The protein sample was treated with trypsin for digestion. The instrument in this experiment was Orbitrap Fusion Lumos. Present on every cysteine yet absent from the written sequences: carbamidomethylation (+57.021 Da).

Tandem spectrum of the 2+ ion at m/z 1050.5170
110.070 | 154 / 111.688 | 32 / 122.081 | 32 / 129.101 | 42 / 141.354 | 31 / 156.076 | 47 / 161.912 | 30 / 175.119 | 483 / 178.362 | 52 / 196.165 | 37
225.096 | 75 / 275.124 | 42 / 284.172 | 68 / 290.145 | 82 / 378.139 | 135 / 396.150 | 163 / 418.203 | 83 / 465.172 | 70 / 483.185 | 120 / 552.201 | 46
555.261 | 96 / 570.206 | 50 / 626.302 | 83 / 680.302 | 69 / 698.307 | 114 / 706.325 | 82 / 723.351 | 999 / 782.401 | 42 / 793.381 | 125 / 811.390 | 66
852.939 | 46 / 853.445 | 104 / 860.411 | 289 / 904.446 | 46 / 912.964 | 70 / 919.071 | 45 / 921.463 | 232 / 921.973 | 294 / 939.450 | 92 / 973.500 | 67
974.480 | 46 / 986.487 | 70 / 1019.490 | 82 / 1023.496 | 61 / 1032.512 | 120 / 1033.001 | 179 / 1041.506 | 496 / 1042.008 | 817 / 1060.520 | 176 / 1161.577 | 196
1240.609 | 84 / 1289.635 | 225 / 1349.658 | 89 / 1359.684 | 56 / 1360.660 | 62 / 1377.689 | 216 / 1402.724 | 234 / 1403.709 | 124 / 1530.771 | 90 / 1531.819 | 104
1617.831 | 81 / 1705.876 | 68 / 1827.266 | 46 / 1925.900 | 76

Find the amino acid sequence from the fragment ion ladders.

The precursor has m/z 1050.5170 and charge 2+, which gives a neutral mass of 2099.019 Da.

y ladder as read from the C-terminus, with water plus a proton (19.018) as the base:
y1 175.119: +156.101 = R
y2 290.145: +115.026 = D
y3 418.203: +128.058 = Q
y4 555.261: +137.058 = H
y5 626.302: +71.041 = A
y6 723.351: +97.049 = P
y7 860.411: +137.060 = H
y8 973.500: +113.089 = L/I
y9 1060.520: +87.020 = S
y10 1161.577: +101.057 = T
y11 1289.635: +128.058 = Q
y12 1402.724: +113.089 = L/I
y14 1617.831: +215.107 = a gap, perhaps K + S, or N + T, or Q + S
The last y ion falls 482.20 short of MH+, which corresponds to a gap, left open

Here is the b series, read from the N-terminus and starting from a proton (1.007):
b ion 396.150: +395.143 = a gap, left open
b ion 483.185: +87.035 = S
b ion 570.206: +87.021 = S
b ion 698.307: +128.101 = K
b ion 811.390: +113.083 = L/I
b ion 939.450: +128.060 = Q
b ion 1240.609: +301.159 = a gap, left open
b ion 1925.900: +685.291 = a gap, left open
Interval from the last b ion to the full peptide (MH+ less H2O): 156.12 = R

Combined: [gap 395.143]SSKLQTSLHPAHQDR. These steps give only the mass of each gap. L stands for leucine or isoleucine, which have the same mass.

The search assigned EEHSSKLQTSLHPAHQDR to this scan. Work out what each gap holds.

395.143 Da is EEH, whose residues add up to 395.144.
Its calculated mass is 2099.014 Da, and the precursor gives 2099.019.

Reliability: 99%
Fragment ions: 175.119: y1, 290.145: y2, 418.203: y3, 555.261: y4, 626.302: y5, 723.351: y6, 860.411: y7, 973.500: y8, 1060.520: y9, 1161.577: y10, 1289.635: y11, 1402.724: y12, 1617.831: y14, 852.939: y15^2, 921.463: y16^2, 396.150: b3, 483.185: b4, 570.206: b5, 698.307: b6, 811.390: b7, 939.450: b8, 1240.609: b11, 1377.689: b12, 1925.900: b17, 706.325: y6-17, 912.964: y16-17^2, 378.139: b3-18, 465.172: b4-18, 552.201: b5-18, 680.302: b6-18, 793.381: b7-18, 1359.684: b12-18, 1360.660: b12-17, 1041.506: precursor-18^2, 1042.008: precursor-17^2, 225.096: internal-HS, 110.070: Imm-H, 921.973: y16^2 isotope